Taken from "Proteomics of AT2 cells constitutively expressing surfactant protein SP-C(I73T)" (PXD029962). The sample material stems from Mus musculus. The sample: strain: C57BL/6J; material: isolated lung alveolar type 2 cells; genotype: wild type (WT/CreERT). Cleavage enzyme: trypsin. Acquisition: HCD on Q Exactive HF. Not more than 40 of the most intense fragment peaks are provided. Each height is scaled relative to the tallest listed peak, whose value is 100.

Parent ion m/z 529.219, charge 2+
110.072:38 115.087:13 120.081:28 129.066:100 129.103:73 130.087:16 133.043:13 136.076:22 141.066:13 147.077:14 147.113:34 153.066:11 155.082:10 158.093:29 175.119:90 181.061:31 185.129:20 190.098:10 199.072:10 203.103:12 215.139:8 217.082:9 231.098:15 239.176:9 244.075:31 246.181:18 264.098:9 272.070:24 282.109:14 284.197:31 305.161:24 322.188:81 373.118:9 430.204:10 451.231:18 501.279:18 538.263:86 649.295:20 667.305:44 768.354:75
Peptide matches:
* EC(+57.02)TESEFR: 0.99
Share of listed intensity explained: 51%
Bond coverage: 6 of 7
From protein: Low-density lipoprotein receptor-related protein 2 (Lrp2, A2ARV4)
Protein positions: 3760-3767
Residues whose order the peaks leave open: E1-C2
Peak identities: 120.081 = immonium F; 133.043 = immonium C(cam); 158.093 = y1-NH3; 175.119 = y1; 199.072 = internal ES-H2O; 203.103 = internal TE-CO; 217.082 = internal ES; 231.098 = internal TE; 272.070 = b2-H2O; 305.161 = y2-NH3; 322.188 = y2; 373.118 = b3-H2O; 451.231 = y3; 538.263 = y4; 649.295 = y5-H2O; 667.305 = y5; 768.354 = y6